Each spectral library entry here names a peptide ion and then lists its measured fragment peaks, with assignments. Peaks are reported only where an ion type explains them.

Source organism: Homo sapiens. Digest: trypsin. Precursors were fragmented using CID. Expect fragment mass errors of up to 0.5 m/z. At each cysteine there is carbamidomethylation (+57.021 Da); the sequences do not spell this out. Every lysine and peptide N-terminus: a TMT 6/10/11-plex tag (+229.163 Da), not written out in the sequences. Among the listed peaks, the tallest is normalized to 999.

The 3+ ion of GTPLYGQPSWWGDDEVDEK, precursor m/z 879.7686
376.2 202 y1
598.3 148 b4
620.3 402 y3
621.3 166 y3 iso1
661.4 308 y9++
719.5 151 y4
751.9 354 b11++
761.4 255 b5
846.9 999 y12++
939.0 170 y14++
946.5 799 b7
947.5 571 b7 iso1
963.3 125 y6
1131.9 121 b18++
1135.6 312 y8
1136.6 218 y8 iso1
1316.7 192 b10
1317.7 168 b10 iso1
1321.7 101 y9
Est. probability: 99%

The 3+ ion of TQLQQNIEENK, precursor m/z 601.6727
376.3 137 y1
471.9 252 b6++
490.3 214 y2
491.2 43 y2 iso1
528.5 999 b7++
552.4 45 y7++
572.4 62 b3
592.9 208 b8++
619.3 257 y3
620.3 42 y3 iso1
657.5 99 b9++
700.4 112 b4
714.6 39 b10++
731.3 77 y4-NH3
748.4 361 y4
749.4 78 y4 iso1
828.4 77 b5
861.4 35 y5
942.5 77 b6
1055.6 85 b7
1056.8 44 b7 iso1
Est. probability: 99%

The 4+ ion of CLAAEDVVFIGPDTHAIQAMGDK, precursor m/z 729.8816
376.2 180 y1
491.3 265 y2
492.3 49 y2 iso1
495.0 178 b7++
530.4 40 y3-H2O
548.4 999 y3
549.4 197 y3 iso1
618.1 537 b9++
674.7 573 b10++
679.3 85 y4
703.2 346 b11++
750.4 37 y5
756.8 142 y12++
785.8 535 y13++
889.4 49 b6
963.7 74 b16++
988.5 40 b7
1087.6 72 b8
Est. probability: 99%

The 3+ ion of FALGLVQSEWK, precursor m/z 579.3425
366.3 90 b5++
376.3 544 y1
389.7 87 y4++
415.7 576 b6++
444.9 74 y5-H2O++
454.0 123 y5++
479.9 103 b7++
503.2 53 y6++
514.3 365 b8-H2O++
523.3 274 b8++
561.4 140 b3
562.3 999 y2
563.2 170 y2 iso1
618.3 61 b4
680.9 461 b10++ or y10++
691.2 107 y3
731.3 468 b5
732.3 137 b5 iso1
778.3 152 y4
830.4 301 b6
831.5 162 b6 iso1
941.6 71 b7-NH3
958.3 112 b7
959.5 74 b7 iso1
1174.7 99 b9
Est. probability: 99%

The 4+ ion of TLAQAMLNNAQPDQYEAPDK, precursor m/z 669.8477
294.7 420 y3++
330.2 94 y4++
376.4 109 y1
423.4 118 b6++
479.9 169 b7++
491.3 138 y2
588.3 999 y3
589.4 231 y3 iso1
593.8 136 b9++
629.7 886 b10++
646.5 455 y9++
659.3 133 y4
693.3 106 b11++
697.4 264 b5-NH3
710.5 171 y10++
714.2 145 b5
746.1 104 y11++
845.4 112 b6
846.4 62 b6 iso1
859.9 66 y13++
945.3 116 b15++
958.5 79 b7
1009.9 135 b16++
1045.2 185 b17++
1385.8 90 b11
1386.8 95 b11 iso1
Est. probability: 99%